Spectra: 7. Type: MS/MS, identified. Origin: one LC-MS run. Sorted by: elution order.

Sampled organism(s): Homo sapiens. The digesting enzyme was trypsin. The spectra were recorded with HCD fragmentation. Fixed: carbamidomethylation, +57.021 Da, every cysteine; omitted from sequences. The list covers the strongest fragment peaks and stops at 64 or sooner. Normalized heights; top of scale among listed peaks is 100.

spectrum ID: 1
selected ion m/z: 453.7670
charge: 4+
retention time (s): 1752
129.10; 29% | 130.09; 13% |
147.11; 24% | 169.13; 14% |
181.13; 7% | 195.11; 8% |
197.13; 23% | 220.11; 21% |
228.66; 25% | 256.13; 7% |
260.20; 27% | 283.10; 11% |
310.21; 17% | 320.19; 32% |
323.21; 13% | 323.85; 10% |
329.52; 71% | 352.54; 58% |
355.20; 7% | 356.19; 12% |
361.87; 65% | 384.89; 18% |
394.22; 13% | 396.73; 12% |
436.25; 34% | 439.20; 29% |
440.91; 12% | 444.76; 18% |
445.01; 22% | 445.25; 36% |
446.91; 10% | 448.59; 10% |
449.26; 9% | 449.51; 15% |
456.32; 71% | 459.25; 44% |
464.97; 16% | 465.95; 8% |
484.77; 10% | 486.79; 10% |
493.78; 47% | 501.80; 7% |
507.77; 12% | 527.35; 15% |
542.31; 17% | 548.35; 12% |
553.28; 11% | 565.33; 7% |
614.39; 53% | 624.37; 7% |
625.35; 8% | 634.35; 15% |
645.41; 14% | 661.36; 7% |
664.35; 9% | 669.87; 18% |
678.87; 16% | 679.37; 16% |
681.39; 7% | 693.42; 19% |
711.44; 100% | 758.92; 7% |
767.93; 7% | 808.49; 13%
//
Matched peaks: 147.11 is y(1); 260.20 is y(2); 456.32 is y(4); 228.66 is y(4)++; 527.35 is y(5); 614.39 is y(6); 711.44 is y(7); 808.49 is y(8); 501.80 is y(10)++; 678.87 is b(13)++; 129.10 is y(1)-H2O; 130.09 is y(1)-NH3; 693.42 is y(7)-H2O; 444.76 is y(9)-NH3++; 283.10 is b(3)-H2O; 439.20 is b(4)-H2O; 220.11 is b(4)-H2O++; 664.35 is b(6)-H2O; 396.73 is b(7)-H2O++; 445.25 is b(8)-H2O++; 493.78 is b(9)-H2O++; 542.31 is b(10)-H2O++; 634.35 is b(12)-H2O++; 669.87 is b(13)-H2O++; 767.93 is b(15)-H2O++; 449.26 is p-H2O++++; 449.51 is p-NH3++++; 169.13 is int PV-CO; 195.11 is int PP; 197.13 is int PV; 256.13 is int PSA; 310.21 is int PVI; 323.21 is int KPP; 355.20 is int SAPV; 548.35 is int PKKPP; 565.33 is int PSAPVI; 645.41 is int PKKPPP; 679.37 is b(13)++ M+1
Candidate: EGNRPKKPPPPSAPVIK (0.99)
Explained intensity: 61%; Residues the ladder does not order: E1-K7, P14-V15

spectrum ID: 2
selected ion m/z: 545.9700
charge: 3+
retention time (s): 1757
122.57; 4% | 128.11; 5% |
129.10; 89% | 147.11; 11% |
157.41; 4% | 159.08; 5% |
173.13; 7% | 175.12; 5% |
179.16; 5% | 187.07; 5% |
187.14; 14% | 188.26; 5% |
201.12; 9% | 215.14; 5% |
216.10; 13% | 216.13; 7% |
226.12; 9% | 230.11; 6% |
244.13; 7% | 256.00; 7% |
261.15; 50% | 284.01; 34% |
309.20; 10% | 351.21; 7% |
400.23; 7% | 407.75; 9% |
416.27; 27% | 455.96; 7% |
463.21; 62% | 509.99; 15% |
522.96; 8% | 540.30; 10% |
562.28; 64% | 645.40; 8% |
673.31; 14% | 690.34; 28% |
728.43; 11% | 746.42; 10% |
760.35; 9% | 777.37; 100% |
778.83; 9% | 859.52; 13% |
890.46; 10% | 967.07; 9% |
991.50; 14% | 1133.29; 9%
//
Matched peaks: 147.11 is y(1); 261.15 is y(2); 463.21 is y(4); 562.28 is y(5); 690.34 is y(6); 777.37 is y(7); 890.46 is y(8); 991.50 is y(9); 859.52 is b(8); 129.10 is y(1)-H2O; 244.13 is y(2)-NH3; 122.57 is y(2)-NH3++; 673.31 is y(6)-NH3; 760.35 is y(7)-NH3; 728.43 is b(7)-H2O; 540.30 is p-NH3+++; 173.13 is int TV-CO; 187.14 is int TI-CO; 201.12 is int TV; 215.14 is int TI; 216.10 is int SQ; 216.13 is int SK
Candidate: KTSKTVTISQVSDNK (0.99)
Explained intensity: 71%; Residues the ladder does not order: K1-V6, S12-D13

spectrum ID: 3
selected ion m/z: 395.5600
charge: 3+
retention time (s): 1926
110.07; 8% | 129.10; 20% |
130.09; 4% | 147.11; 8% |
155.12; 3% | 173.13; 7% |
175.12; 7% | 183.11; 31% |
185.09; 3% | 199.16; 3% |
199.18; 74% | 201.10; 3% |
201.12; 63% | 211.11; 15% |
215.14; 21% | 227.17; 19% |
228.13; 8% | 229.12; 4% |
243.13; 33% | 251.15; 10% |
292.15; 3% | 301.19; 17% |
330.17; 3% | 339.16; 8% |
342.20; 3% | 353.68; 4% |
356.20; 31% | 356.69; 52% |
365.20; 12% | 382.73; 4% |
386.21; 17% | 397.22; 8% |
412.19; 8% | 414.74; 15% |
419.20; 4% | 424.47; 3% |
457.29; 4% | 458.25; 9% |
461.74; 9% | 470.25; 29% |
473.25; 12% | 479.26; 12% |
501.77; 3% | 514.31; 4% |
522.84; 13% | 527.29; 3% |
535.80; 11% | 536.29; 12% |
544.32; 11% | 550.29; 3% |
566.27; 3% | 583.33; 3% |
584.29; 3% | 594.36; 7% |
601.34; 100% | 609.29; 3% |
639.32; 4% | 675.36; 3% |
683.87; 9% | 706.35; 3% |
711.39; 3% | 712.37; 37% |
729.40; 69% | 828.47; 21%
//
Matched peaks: 147.11 is y(1); 301.19 is y(3); 457.29 is y(4); 544.32 is y(5); 601.34 is y(6); 729.40 is y(7); 365.20 is y(7)++; 828.47 is y(8); 414.74 is y(8)++; 479.26 is y(9)++; 535.80 is y(10)++; 227.17 is b(2); 129.10 is y(1)-H2O; 130.09 is y(1)-NH3; 527.29 is y(5)-NH3; 583.33 is y(6)-H2O; 711.39 is y(7)-H2O; 712.37 is y(7)-NH3; 356.20 is y(7)-H2O++; 356.69 is y(7)-NH3++; 470.25 is y(9)-H2O++; 199.18 is a(2); 201.12 is int EV-CO; 211.11 is int EV-H2O; 215.14 is int LE-CO; 228.13 is int VQ; 229.12 is int EV; 243.13 is int LE; 342.20 is int LEV
Candidate: LLEVQGSRPGK selected as M+1 (0.90)
Explained intensity: 75%; Residues the ladder does not order: P9-G10

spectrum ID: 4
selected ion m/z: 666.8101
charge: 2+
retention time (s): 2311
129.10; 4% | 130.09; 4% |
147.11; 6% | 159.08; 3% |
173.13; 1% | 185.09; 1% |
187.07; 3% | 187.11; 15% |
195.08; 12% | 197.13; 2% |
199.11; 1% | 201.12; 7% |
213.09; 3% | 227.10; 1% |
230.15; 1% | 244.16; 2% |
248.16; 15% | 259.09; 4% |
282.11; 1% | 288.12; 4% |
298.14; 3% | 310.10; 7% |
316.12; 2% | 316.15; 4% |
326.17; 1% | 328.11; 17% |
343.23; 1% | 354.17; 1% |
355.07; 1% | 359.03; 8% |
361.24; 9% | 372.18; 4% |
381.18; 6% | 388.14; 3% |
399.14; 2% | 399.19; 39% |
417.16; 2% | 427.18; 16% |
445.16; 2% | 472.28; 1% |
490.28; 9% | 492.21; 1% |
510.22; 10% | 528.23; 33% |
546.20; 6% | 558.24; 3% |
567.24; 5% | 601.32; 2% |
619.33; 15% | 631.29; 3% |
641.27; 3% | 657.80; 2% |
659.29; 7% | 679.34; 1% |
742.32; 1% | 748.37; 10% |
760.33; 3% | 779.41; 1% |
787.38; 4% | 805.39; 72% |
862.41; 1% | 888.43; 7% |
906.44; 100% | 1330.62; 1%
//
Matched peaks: 147.11 is y(1); 248.16 is y(2); 361.24 is y(3); 490.28 is y(4); 619.33 is y(5); 748.37 is y(6); 805.39 is y(7); 906.44 is y(8); 213.09 is b(2); 328.11 is b(3); 427.18 is b(4); 528.23 is b(5); 129.10 is y(1)-H2O; 130.09 is y(1)-NH3; 230.15 is y(2)-H2O; 343.23 is y(3)-H2O; 472.28 is y(4)-H2O; 601.32 is y(5)-H2O; 787.38 is y(7)-H2O; 888.43 is y(8)-H2O; 195.08 is b(2)-H2O; 310.10 is b(3)-H2O; 510.22 is b(5)-H2O; 567.24 is b(6)-H2O; 185.09 is a(2); 399.19 is a(4); 657.80 is p-H2O++; 159.08 is int TG; 173.13 is int VT-CO; 187.07 is int GE; 201.12 is int VT; 259.09 is int EE; 288.12 is int TGE; 298.14 is int TDV-H2O; 316.12 is int GEE; 316.15 is int TDV; 354.17 is int EEL-H2O; 372.18 is int EEL; 388.14 is int EEE; 417.16 is int TGEE; 445.16 is int GEEE
Candidate: [-17.0265]-QTDVTGEEELTK (0.99)
Explained intensity: 86%; Residues the ladder does not order: Q1-T2

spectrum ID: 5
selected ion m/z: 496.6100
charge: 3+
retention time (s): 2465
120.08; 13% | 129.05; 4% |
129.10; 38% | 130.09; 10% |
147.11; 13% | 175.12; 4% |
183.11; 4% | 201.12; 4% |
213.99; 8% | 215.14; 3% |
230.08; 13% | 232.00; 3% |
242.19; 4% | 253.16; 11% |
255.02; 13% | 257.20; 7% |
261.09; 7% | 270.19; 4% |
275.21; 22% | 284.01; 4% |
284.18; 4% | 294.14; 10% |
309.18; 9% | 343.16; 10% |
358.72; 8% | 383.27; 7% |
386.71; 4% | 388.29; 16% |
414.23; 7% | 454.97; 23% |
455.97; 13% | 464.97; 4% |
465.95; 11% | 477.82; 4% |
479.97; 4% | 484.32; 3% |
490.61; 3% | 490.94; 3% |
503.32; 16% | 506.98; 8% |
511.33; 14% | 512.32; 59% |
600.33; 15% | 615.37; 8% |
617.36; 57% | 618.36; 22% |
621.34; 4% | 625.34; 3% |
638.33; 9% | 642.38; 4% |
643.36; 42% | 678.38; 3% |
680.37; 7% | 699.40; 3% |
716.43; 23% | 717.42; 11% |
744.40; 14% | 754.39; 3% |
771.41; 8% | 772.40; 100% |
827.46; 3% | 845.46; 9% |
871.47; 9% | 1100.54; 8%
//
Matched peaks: 147.11 is y(1); 275.21 is y(2); 388.29 is y(3); 503.32 is y(4); 617.36 is y(5); 309.18 is y(5)++; 716.43 is y(6); 358.72 is y(6)++; 845.46 is y(7); 270.19 is b(2); 383.27 is b(3); 512.32 is b(4); 643.36 is b(5); 772.40 is b(6); 386.71 is b(6)++; 871.47 is b(7); 1100.54 is b(9); 129.10 is y(1)-H2O; 130.09 is y(1)-NH3; 257.20 is y(2)-H2O; 600.33 is y(5)-NH3; 699.40 is y(6)-NH3; 827.46 is y(7)-H2O; 414.23 is y(7)-H2O++; 253.16 is b(2)-NH3; 625.34 is b(5)-H2O; 754.39 is b(6)-H2O; 484.32 is a(4); 744.40 is a(6); 490.61 is p-H2O+++; 490.94 is p-NH3+++; 230.08 is int ND; 242.19 is int IK; 261.09 is int Q[+0.9840]M; 343.16 is int EVN
Candidate: LRLQ[+0.9840]MEVNDIKK (0.99)
Explained intensity: 71%; Residues the ladder does not order: L1-R2

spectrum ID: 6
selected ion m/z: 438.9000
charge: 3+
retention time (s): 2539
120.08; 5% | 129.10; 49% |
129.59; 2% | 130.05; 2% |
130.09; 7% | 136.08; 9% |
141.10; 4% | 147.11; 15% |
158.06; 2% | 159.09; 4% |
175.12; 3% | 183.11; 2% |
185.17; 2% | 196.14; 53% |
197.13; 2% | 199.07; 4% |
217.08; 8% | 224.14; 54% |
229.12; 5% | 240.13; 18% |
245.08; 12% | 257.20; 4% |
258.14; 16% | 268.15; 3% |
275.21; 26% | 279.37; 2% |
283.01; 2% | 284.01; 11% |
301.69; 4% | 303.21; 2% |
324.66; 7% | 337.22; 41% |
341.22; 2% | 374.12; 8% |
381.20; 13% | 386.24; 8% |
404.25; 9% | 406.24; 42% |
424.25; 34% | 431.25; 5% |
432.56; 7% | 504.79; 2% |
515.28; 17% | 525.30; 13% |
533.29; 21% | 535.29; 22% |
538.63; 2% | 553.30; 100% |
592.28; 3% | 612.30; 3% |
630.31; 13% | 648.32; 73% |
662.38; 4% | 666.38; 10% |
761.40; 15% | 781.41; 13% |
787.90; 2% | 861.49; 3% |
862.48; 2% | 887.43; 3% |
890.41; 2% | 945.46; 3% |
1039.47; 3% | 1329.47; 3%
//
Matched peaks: 147.11 is y(1); 275.21 is y(2); 404.25 is y(3); 533.29 is y(4); 648.32 is y(5); 324.66 is y(5)++; 761.40 is y(6); 381.20 is y(6)++; 129.10 is y(1)-H2O; 130.09 is y(1)-NH3; 257.20 is y(2)-H2O; 129.59 is y(2)-NH3++; 386.24 is y(3)-H2O; 515.28 is y(4)-H2O; 258.14 is y(4)-H2O++; 630.31 is y(5)-H2O; 197.13 is a(2); 374.12 is int DEE
Candidate: [-17.0265]-QLLSELDEEKK (0.90)
Explained intensity: 37%; Residues the ladder does not order: Q1-E5

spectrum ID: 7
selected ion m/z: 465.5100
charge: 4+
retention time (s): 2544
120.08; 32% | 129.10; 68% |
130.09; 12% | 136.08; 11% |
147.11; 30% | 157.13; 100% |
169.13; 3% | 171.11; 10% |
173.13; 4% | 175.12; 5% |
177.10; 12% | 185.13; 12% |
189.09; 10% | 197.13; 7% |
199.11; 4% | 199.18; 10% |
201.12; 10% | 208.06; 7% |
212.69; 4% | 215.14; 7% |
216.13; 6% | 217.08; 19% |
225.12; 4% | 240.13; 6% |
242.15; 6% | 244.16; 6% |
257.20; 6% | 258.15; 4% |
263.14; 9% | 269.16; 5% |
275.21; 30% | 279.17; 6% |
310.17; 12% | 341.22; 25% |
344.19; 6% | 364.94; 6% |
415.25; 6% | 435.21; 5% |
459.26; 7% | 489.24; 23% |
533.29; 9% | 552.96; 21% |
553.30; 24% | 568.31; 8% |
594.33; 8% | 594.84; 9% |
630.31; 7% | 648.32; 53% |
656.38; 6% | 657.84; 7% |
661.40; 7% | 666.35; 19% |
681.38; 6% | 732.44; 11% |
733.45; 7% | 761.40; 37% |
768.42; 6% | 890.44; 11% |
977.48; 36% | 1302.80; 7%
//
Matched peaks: 147.11 is y(1); 275.21 is y(2); 533.29 is y(4); 648.32 is y(5); 761.40 is y(6); 890.44 is y(7); 977.48 is y(8); 489.24 is y(8)++; 666.35 is y(11)++; 129.10 is y(1)-H2O; 130.09 is y(1)-NH3; 257.20 is y(2)-H2O; 258.15 is y(4)-H2O++; 630.31 is y(5)-H2O; 657.84 is y(11)-NH3++
Candidate: REIKQLLSELDEEKK selected as M+1 (0.85); or REIKQ[+0.9840]LLSELDEEKK (0.05)
Explained intensity: 41%; Residues the ladder does not order: R1-K4, Q5-L7